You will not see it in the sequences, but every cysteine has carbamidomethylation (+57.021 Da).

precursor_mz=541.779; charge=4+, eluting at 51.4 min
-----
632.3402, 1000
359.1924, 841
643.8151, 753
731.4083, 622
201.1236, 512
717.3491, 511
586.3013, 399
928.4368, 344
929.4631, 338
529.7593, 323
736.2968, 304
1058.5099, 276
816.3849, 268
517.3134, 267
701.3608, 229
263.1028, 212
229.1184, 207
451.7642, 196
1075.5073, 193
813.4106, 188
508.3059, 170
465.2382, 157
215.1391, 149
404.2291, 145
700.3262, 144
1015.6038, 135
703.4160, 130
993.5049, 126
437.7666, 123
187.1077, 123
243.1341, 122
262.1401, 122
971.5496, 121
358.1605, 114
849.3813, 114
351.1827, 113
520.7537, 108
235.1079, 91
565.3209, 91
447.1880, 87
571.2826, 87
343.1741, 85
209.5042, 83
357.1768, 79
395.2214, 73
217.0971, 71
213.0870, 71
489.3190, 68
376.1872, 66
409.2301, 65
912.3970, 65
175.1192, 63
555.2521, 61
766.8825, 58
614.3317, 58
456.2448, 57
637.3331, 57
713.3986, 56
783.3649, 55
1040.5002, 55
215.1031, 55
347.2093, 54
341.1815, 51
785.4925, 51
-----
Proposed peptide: KFAGIDVFDIELDARDPDK - very strong, 99%
Mods: none; Elemental formula: C97H150N24O32; Calculated monoisotopic mass: 2163.0848 Da; Cleavages seen: 13 of 18; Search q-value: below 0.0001; Precursor neutral mass: 2163.087 Da
Marked peaks: internal DV-CO 187.1077, internal ID-CO 201.1236, internal DP 213.0870, internal DV 215.1031, internal IE-CO 215.1391, internal ID 229.1184, internal FD-CO 235.1079, internal IE 243.1341, y2 262.1401, internal FD 263.1028, y3-H2O 341.1815, internal DAR 343.1741, b3 347.2093, y6 2+ 351.1827, internal AGID 357.1768, internal DIE 358.1605, y3 359.1924, internal FDI 376.1872, b4 404.2291, y8 2+ 465.2382, a5 489.3190, b5 517.3134, y9-H2O 2+ 520.7537, y9 2+ 529.7593, y10 2+ 586.3013, b6-H2O 614.3317, b6 632.3402, y11 2+ 643.8151, y6 701.3608, a7 703.4160, b7-H2O 713.3986, y12 2+ 717.3491, b7 731.4083, y13 2+ 766.8825, y7 816.3849, y8 929.4631, b9 993.5049, y9-H2O 1040.5002, y9 1058.5099

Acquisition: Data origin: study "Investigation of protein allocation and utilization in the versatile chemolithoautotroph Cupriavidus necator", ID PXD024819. The sample comes from Cupriavidus necator H16. Conditions of this sample: strain: H16 (DSM 428); genome: GCA_000009285.2; material: whole cells; setting: chemostat steady state; medium: minimal medium, ammonium limitation (fructose carbon source); dilution rate: 0.25 per hour. The enzyme used for digestion was trypsin. Run on Q Exactive HF, fragmented with HCD.